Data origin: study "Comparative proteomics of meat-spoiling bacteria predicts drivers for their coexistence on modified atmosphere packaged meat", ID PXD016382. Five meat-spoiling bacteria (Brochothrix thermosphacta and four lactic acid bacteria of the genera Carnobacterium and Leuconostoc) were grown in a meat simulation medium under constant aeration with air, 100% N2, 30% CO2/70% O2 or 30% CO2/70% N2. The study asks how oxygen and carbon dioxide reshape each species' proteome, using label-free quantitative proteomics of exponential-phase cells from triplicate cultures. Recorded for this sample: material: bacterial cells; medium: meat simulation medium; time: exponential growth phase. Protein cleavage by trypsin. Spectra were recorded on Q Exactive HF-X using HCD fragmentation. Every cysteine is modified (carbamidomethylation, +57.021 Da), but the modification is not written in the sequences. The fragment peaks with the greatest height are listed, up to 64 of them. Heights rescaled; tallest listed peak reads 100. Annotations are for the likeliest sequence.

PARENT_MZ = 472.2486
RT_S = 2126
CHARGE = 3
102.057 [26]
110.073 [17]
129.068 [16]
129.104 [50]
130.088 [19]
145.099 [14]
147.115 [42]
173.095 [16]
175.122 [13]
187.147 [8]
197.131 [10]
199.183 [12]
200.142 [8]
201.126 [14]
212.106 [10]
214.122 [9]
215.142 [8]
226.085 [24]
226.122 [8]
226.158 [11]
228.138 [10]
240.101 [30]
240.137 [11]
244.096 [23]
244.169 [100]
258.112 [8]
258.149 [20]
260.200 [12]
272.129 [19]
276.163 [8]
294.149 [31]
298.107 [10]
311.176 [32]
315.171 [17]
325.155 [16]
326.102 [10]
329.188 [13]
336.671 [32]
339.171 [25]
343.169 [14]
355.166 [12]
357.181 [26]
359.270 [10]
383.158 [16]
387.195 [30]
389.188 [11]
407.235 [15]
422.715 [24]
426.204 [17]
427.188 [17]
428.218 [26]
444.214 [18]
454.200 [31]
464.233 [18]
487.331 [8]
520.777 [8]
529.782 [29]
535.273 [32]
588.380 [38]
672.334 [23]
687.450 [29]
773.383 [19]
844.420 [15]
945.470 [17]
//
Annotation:
- 175.12: y1 +R
- 535.27: y4 +CVT
- 672.33: y5 +H
- 336.67: y5++
- 773.38: y6 +T
- 387.20: y6++
- 844.42: y7 +A
- 422.72: y7++
- 945.47: y8 +T
- 529.78: y9++ +I
- 244.10: b2 +EN
- 357.18: b3 +I
- 464.23: y8-H2O++
- 520.78: y9-H2O++
- 226.09: b2-H2O
- 339.17: b3-H2O
- 102.06: a1
- 329.19: a3
- 110.07: H immonium
ID: ENIITATHCVTR [99%]
PTMs: only the fixed ones; Elemental formula: C58H99N19O20S; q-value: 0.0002; Precursor neutral mass: 1413.724 Da; Order taken from the database: E1-N2, C9-T11